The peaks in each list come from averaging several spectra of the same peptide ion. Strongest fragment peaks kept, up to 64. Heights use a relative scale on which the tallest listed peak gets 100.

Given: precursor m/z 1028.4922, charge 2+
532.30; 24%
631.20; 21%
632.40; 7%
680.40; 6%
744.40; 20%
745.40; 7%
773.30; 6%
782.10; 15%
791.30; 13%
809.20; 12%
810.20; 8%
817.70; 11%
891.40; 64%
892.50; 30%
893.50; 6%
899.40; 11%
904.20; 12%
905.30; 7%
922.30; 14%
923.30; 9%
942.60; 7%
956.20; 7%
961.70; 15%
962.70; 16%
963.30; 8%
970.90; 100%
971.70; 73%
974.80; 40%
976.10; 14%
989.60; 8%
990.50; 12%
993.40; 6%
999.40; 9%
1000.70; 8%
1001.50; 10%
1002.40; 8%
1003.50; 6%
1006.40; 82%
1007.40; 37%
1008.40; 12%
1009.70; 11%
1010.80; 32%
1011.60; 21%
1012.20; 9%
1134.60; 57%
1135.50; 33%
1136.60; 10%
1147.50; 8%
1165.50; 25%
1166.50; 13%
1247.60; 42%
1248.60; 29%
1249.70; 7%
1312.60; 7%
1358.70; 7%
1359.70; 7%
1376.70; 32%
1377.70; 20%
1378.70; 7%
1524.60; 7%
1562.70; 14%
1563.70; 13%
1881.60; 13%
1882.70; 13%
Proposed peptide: DGSYAWEIKDFLVNQDR
Posterior probability: 0.99
PTMs: none; Formula: C92H134N24O30; Matched intensity: 66%; Bonds covered: 13 of 16; Protein: LRP chaperone MESD (Mesd, Q5U2R7); Species: Rattus norvegicus; Order not shown by the fragments: N14-R17
Interpreted peaks:
mz,ion
532.30,y4
631.20,y5
744.40,y6
745.40,y6 13C
782.10,y12²⁺
791.30,b7-H2O
809.20,b7
810.20,b7 13C
817.70,y13²⁺
891.40,y7
892.50,y7 13C
899.40,y14²⁺
922.30,b8
923.30,b8 13C
942.60,y15²⁺
970.90,y16²⁺
1006.40,y8
1007.40,y8 13C
1134.60,y9
1135.50,y9 13C
1147.50,b10-H2O
1165.50,b10
1166.50,b10 13C
1247.60,y10
1248.60,y10 13C
1312.60,b11
1358.70,y11-H2O
1359.70,y11-NH3
1376.70,y11
1377.70,y11 13C
1524.60,b13
1562.70,y12
1563.70,y12 13C

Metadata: This sample is of Rattus norvegicus origin. These are CID spectra. Fragment masses are of low resolution, good to about 0.5 m/z.